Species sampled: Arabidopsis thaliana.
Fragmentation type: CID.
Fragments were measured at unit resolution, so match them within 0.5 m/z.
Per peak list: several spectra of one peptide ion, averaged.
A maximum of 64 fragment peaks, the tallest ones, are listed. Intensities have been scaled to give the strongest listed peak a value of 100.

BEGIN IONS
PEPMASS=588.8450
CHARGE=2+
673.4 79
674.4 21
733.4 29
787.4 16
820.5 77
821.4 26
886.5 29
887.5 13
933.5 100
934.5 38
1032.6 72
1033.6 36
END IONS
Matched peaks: 673.4: b5; 674.4: b5 M+1; 733.4: y5; 787.4: b6; 820.5: y6; 821.4: y6 M+1; 886.5: b7; 887.5: b7 M+1; 933.5: y7; 934.5: y7 M+1
Top hit: [iTRAQ4plex]-VLSNDNVK[iTRAQ4plex]
ID confidence: high
Modifications: an iTRAQ 4-plex tag on the N-terminus and an iTRAQ 4-plex tag on K8 | Monoisotopic mass: 1175.6754 Da | Backbone bonds with an ion: 6 of 7 | Stretches of unproven order: N4-D5